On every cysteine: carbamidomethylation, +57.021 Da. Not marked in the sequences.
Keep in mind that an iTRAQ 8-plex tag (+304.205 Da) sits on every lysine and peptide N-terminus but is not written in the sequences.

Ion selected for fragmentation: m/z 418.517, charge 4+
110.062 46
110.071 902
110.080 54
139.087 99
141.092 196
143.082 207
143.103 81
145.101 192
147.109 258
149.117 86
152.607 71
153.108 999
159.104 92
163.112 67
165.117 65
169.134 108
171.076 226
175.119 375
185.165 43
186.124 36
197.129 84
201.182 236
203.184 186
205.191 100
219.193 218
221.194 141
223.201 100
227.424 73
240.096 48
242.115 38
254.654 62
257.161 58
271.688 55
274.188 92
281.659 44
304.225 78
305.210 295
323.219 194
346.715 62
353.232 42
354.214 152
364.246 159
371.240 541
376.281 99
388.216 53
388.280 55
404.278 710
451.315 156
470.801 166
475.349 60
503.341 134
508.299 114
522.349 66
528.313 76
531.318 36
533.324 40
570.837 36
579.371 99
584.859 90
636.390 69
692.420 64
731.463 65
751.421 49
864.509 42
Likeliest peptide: VVIDKHPVR
Estimated confidence: 0.99
Molecular formula: C62[13C]14H131N21[15N]2O18
Share of listed intensity explained: 37%
Bond coverage: 8 of 8
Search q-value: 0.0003
Stretches of unproven order: none
Fragment annotation:
110.062 46 ?
110.071 902 imm(H)
110.080 54 ?
139.087 99 ?
141.092 196 ?
143.082 207 ?
143.103 81 ?
145.101 192 ?
147.109 258 ?
149.117 86 ?
152.607 71 ?
153.108 999 ?
159.104 92 ?
163.112 67 ?
165.117 65 ?
169.134 108 ?
171.076 226 ?
175.119 375 y1
185.165 43 ?
186.124 36 y3++
197.129 84 ?
201.182 236 ?
203.184 186 ?
205.191 100 ?
219.193 218 ?
221.194 141 ?
223.201 100 ?
227.424 73 ?
240.096 48 ?
242.115 38 ?
254.654 62 y4++
257.161 58 y2-NH3
271.688 55 ?
274.188 92 y2
281.659 44 ?
304.225 78 ?
305.210 295 ?
323.219 194 ?
346.715 62 ?
353.232 42 y3-H2O
354.214 152 y3-NH3
364.246 159 ?
371.240 541 y3
376.281 99 ?
388.216 53 ?
388.280 55 ?
404.278 710 b1
451.315 156 ?
470.801 166 y5++
475.349 60 ?
503.341 134 ?
508.299 114 y4
522.349 66 ?
528.313 76 y6++
531.318 36 ?
533.324 40 ?
570.837 36 ?
579.371 99 ?
584.859 90 y7++
636.390 69 ?
692.420 64 ?
731.463 65 b4
751.421 49 ?
864.509 42 ?

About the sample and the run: Sample organism: Capra hircus. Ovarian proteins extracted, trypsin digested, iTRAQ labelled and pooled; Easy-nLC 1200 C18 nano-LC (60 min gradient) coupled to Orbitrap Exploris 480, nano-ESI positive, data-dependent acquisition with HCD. Sample details: strain: Anhui white goat; material: ovary; itraq mix: prepubertal and pubertal ovaries. Digestion was done with trypsin.